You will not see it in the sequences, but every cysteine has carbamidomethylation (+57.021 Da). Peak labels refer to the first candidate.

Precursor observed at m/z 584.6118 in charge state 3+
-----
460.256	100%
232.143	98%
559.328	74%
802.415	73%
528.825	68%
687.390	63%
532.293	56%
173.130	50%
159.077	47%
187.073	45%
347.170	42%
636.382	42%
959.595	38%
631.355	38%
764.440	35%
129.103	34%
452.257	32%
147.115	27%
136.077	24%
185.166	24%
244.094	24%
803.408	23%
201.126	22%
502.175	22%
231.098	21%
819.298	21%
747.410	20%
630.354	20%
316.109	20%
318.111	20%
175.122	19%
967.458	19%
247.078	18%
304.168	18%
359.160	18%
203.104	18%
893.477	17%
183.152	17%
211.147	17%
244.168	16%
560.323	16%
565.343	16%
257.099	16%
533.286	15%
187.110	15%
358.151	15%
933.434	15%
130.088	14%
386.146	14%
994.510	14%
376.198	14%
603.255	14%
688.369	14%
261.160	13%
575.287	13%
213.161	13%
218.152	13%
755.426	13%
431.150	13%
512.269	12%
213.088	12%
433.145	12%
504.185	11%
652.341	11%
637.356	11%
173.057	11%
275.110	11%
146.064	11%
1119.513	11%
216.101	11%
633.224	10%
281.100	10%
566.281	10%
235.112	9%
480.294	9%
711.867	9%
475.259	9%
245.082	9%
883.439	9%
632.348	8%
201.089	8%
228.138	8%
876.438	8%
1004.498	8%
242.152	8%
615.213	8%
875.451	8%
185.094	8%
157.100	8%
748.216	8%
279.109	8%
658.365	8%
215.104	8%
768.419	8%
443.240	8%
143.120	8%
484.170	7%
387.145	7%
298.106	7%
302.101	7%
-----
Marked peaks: none made
Top hit: unassigned
Precursor neutral mass: 1750.814 Da

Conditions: Source organism: Homo sapiens. Sample conditions: strain: HK-2; material: cells. For digestion, trypsin was used. The measurements used Q Exactive as the mass spectrometer and HCD for fragmentation.